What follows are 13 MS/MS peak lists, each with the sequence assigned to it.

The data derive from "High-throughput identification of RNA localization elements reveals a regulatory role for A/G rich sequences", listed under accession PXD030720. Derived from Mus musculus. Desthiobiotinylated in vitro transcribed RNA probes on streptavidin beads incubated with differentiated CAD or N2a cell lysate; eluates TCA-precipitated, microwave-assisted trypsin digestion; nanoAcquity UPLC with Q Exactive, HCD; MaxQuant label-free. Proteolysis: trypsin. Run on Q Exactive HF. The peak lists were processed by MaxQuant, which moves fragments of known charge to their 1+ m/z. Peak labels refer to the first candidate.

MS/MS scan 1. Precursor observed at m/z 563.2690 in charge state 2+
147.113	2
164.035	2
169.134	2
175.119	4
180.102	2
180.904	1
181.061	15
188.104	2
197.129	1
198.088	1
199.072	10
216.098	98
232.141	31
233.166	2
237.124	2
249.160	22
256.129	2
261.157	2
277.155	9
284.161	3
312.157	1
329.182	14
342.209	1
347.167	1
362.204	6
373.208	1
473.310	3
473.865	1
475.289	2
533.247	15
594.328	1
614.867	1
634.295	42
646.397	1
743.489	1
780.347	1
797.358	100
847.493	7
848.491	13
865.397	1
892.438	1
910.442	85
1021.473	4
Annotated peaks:
- y1, 175.119
- y2, 232.141
- y3, 347.167
- y4, 533.247
- y5, 634.295
- y6, 797.358
- y7, 910.442
- b2, 216.098
- b3, 329.182
- y7-18, 892.438
- y8-17, 1021.473
- b2-18, 198.088
- b2-17, 199.072
- b3-17, 312.157
- a2, 188.104
- int. IY-28, 249.160
- int. IY, 277.155
Suggested sequence: SQIYTWDGR (confident)
Source protein: Cap-specific mRNA (nucleoside-2'-O-)-methyltransferase 1 (Cmtr1, Q9DBC3)

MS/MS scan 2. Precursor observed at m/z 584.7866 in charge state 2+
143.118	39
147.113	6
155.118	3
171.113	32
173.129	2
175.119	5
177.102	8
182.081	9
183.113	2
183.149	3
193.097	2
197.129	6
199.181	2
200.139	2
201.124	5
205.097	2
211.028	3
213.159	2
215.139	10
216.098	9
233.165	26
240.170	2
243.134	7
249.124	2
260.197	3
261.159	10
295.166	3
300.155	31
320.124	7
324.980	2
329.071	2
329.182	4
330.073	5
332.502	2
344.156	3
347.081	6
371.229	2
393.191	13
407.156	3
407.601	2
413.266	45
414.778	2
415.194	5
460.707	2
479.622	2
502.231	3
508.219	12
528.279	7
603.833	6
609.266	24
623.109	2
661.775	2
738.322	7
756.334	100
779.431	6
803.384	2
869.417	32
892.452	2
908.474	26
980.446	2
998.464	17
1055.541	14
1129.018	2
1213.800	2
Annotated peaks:
- y1, 147.113
- y8, 869.417
- y9, 998.464
- b2, 171.113
- b3, 300.155
- y9-18, 980.446
- a2, 143.118
- int. EYN, 407.156
Suggested sequence: AVEYNAVGAM[+15.9949]K (fairly confident)
Source protein: Collagen, type XXII, alpha 1 (Col22a1, E9Q7P1)

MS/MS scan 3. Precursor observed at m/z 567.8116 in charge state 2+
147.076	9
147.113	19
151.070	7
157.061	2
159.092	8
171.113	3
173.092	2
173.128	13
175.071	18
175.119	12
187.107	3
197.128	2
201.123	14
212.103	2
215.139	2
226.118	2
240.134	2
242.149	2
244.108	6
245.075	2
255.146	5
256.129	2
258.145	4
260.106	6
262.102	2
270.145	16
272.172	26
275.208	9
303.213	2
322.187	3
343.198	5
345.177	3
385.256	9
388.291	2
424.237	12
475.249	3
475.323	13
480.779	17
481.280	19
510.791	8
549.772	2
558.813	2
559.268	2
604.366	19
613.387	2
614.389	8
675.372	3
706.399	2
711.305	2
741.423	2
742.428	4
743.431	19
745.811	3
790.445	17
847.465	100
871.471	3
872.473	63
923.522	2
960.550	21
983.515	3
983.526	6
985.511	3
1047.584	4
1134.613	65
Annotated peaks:
- y1, 147.113
- y2, 275.208
- y3, 388.291
- y4, 475.323
- y5, 604.366
- y6, 790.445
- y7, 847.465
- y7^2, 424.237
- y8, 960.550
- y8^2, 480.779
- y9, 1047.584
- b2, 175.071
- b4, 345.177
- b2-18, 157.061
- b3-18, 270.145
- a2, 147.076
- precursor, 1134.613
- int. LG, 171.113
- int. SL-28, 173.128
- int. SL, 201.123
- int. SLG-18, 240.134
- int. GW, 244.108
- int. SLG, 258.145
- imm W, 159.092
- y8^2 13C, 481.280
Suggested sequence: SSLGWESLKK (confident)
Source protein: Bifunctional polynucleotide phosphatase/kinase (Pnkp, Q9JLV6)

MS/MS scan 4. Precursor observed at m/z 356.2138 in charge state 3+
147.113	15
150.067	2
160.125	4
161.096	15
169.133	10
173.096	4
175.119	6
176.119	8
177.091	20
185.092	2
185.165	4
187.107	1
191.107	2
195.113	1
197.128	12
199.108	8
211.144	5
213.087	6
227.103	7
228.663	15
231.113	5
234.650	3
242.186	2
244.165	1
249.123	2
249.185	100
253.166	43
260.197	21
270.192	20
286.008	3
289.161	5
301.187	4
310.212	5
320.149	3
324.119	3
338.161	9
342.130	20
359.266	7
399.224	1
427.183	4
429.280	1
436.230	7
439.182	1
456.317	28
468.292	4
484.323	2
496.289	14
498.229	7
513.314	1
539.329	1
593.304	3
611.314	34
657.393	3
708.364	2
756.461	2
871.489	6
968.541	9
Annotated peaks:
- y1, 147.113
- y2, 260.197
- y3, 359.266
- y4, 456.317
- y4^2, 228.663
- y7^2, 399.224
- b2, 270.192
- b4, 496.289
- b5, 611.314
- b6, 708.364
- y2-18, 242.186
- b2-17, 253.166
- b3-18^2, 175.119
- b5-18, 593.304
- a4, 468.292
- int. PVL, 310.212
- int. PED-18, 324.119
- int. PED, 342.130
- int. PEDP, 439.182
- int. RPED, 498.229
Suggested sequence: LRPEDPVLK (confident)
Source protein: Gem-associated protein 5 (Gemin5, Q8BX17)

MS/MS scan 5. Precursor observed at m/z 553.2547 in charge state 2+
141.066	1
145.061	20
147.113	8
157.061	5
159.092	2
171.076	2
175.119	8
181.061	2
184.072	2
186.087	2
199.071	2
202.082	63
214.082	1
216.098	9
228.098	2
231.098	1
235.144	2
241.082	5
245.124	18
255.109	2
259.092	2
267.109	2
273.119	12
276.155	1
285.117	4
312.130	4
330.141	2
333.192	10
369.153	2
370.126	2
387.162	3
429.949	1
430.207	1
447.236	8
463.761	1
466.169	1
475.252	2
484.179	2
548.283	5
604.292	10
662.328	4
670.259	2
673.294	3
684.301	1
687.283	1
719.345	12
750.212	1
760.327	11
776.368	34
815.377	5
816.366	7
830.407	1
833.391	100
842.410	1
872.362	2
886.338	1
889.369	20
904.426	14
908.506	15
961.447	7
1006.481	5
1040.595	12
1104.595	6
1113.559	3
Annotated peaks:
- y1, 147.113
- y2, 333.192
- y3, 447.236
- y4, 548.283
- y5, 662.328
- y6, 719.345
- y7, 776.368
- y8, 833.391
- y9, 904.426
- y10, 961.447
- b2, 145.061
- b3, 202.082
- b4, 273.119
- b5, 330.141
- b6, 387.162
- y3-17, 430.207
- y8-18, 815.377
- y8-17, 816.366
- b3-18, 184.072
- b4-18, 255.109
- b5-18, 312.130
- b6-18, 369.153
- a4, 245.124
- int. GGA, 186.087
- int. NT, 216.098
- imm W, 159.092
Suggested sequence: SGGAGGGNTNWK (confident)
Source protein: Replication protein A 70 kDa DNA-binding subunit (Rpa1, Q8VEE4)

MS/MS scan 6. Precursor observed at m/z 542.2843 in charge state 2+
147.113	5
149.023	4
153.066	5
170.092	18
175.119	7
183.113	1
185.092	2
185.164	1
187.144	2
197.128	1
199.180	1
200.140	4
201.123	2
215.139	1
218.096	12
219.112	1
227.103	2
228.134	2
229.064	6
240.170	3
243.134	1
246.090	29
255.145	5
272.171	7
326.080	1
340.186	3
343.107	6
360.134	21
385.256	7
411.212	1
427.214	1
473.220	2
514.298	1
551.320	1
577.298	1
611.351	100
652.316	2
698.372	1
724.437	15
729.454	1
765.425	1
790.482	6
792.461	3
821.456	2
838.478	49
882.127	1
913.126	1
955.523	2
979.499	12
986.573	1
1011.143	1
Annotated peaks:
- y1, 175.119
- y2, 272.171
- y3, 385.256
- y4, 514.298
- y5, 611.351
- y6, 724.437
- y7, 838.478
- b2, 246.090
- b3, 360.134
- b4, 473.220
- y2-17, 255.145
- y7-17, 821.456
- b2-17, 229.064
- b3-17, 343.107
- a2, 218.096
- int. NL-28, 200.140
- int. EI-28, 215.139
- int. PE, 227.103
- int. NL, 228.134
- int. EI, 243.134
- int. LPE, 340.186
Suggested sequence: NMNLPEIPR (confident)
Source protein: AP-3 complex subunit sigma-1 (Ap3s1, Q9DCR2)

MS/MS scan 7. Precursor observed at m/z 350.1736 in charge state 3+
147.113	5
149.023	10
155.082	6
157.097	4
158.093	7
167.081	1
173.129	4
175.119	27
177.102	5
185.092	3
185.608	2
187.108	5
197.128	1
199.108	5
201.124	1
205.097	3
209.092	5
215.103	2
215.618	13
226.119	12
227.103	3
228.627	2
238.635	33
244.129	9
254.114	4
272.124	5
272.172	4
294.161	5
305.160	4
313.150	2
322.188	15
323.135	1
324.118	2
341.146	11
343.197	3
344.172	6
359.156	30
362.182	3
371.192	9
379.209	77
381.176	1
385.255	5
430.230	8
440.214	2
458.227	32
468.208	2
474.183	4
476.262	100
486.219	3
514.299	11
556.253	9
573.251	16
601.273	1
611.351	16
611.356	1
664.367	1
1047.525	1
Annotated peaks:
- y1, 175.119
- y2, 322.188
- y3, 379.209
- y4, 476.262
- y4^2, 238.635
- b2, 244.129
- b3, 359.156
- b4, 458.227
- b5, 573.251
- y1-17, 158.093
- y2-17, 305.160
- y3-17, 362.182
- b2-18, 226.119
- b2-17, 227.103
- b3-18, 341.146
- b4-18, 440.214
- a4, 430.230
- precursor-18^3, 344.172
- int. PG, 155.082
- int. GF-28, 177.102
- int. DV-28, 187.108
- int. GF, 205.097
- int. DV, 215.103
- int. KDV, 343.197
Suggested sequence: DKDVDPGFR (confident)
Source protein: Myb-binding protein 1A (Mybbp1a, Q7TPV4)

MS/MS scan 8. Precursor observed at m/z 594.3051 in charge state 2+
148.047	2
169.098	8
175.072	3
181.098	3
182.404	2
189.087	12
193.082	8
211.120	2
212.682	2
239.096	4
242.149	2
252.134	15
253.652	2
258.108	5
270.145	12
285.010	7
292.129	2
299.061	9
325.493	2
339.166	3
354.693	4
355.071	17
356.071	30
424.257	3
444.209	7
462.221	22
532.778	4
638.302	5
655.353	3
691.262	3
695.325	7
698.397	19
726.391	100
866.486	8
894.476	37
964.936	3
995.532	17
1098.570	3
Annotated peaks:
- y2, 193.082
- y5, 462.221
- b7, 655.353
- b8, 726.391
- b10, 894.476
- b11, 995.532
- y2-18, 175.072
- y5-18, 444.209
- b2-17, 211.120
- b8-18^2, 354.693
- b12-18^2, 532.778
- a8, 698.397
- a10, 866.486
- int. PA, 169.098
- int. TS, 189.087
- int. PAT-18, 252.134
- int. PAT, 270.145
Suggested sequence: ARPATASAPATSS (fairly confident)
Source protein: Non-structural maintenance of chromosomes element 3 homolog (Nsmce3, Q9CPR8)

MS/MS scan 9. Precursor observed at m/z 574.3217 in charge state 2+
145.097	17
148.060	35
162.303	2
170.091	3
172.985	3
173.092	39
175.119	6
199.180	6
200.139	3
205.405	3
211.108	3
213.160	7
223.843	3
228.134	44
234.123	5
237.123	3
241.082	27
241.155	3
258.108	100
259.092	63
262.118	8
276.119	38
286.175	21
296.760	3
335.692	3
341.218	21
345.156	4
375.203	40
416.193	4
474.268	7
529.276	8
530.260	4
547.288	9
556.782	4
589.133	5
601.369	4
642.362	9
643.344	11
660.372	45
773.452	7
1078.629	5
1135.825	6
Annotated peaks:
- y1, 148.060
- y2, 276.119
- b2, 173.092
- b3, 286.175
- b6, 660.372
- b7, 773.452
- y2-18, 258.108
- y2-17, 259.092
- b6-18, 642.362
- b6-17, 643.344
- a2, 145.097
- int. IN-28, 200.139
- int. LV, 213.160
- int. IN, 228.134
- int. NF-28, 234.123
- int. NF, 262.118
- int. LIN, 341.218
- int. INF, 375.203
- int. NFLV, 474.268
Suggested sequence: TALINFLVQE (confident)
Source protein: Probable leucine--tRNA ligase, mitochondrial (Lars2, Q8VDC0)

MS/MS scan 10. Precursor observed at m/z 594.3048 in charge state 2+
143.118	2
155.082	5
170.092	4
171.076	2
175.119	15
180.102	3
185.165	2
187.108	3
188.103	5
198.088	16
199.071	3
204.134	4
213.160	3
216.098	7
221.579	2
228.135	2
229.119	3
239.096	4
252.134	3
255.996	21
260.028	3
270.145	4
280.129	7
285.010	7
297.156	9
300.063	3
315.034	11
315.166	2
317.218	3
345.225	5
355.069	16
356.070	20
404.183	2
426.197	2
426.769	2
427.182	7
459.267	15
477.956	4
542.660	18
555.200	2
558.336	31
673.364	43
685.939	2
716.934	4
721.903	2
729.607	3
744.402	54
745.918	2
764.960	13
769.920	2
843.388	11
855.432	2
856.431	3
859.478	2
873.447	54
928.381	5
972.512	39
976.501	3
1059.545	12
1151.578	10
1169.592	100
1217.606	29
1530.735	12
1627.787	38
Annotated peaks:
- y1, 175.119
- y3, 345.225
- y4, 459.267
- y7, 744.402
- y8, 873.447
- y9, 972.512
- y10, 1059.545
- b2, 216.098
- b3, 315.166
- b8, 843.388
- y8-18, 855.432
- b2-18, 198.088
- b2-17, 199.071
- b3-18, 297.156
- b4-18, 426.197
- b4-17, 427.182
- a2, 188.103
Suggested sequence: QSVEGDINGLR (confident)

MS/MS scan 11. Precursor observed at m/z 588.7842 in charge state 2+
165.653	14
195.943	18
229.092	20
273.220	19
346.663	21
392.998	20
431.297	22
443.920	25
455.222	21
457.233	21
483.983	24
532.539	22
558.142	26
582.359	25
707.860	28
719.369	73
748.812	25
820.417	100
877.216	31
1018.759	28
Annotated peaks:
- y6, 719.369
- y7, 820.417
- b2, 229.092
Suggested sequence: NNQTTTDNLR (fairly confident)
Source protein: CCR4-NOT transcription complex subunit 10 (Cnot10, Q8BH15)

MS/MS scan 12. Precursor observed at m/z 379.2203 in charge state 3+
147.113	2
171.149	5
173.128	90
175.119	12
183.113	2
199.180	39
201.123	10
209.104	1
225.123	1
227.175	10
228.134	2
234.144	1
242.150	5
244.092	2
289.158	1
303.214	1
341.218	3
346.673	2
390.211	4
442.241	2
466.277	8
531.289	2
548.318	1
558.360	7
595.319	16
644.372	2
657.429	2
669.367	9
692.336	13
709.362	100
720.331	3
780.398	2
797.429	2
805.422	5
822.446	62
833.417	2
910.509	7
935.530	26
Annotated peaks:
- y1, 175.119
- y2, 303.214
- y3, 466.277
- y4, 595.319
- y5, 709.362
- y6, 822.446
- y7, 935.530
- b2, 201.123
- y4-18^2, 289.158
- y5-17, 692.336
- y5-17^2, 346.673
- y6-17, 805.422
- b2-18, 183.113
- a2, 173.128
- int. II-28, 199.180
- int. II, 227.175
- int. LN, 228.134
- int. NE, 244.092
- int. ILN, 341.218
Suggested sequence: SIILNEYKR (confident)
Source protein: Polyribonucleotide nucleotidyltransferase 1, mitochondrial (Pnpt1, Q8K1R3)

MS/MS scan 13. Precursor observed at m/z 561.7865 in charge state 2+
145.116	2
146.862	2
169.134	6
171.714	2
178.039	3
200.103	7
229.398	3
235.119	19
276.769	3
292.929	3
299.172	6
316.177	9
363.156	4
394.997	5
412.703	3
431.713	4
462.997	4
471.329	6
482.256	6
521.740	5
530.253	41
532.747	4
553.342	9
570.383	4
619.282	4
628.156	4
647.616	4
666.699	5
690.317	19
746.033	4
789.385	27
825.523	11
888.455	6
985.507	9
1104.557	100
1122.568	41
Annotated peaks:
- y7, 619.282
- y8, 690.317
- y9, 789.385
- y10, 888.455
- y11, 985.507
- b2, 235.119
- b3-18, 316.177
- precursor, 1122.568
Suggested sequence: HPVVAGGSGEGR (fairly confident)
Source protein: La-related protein 1 (Larp1, Q6ZQ58)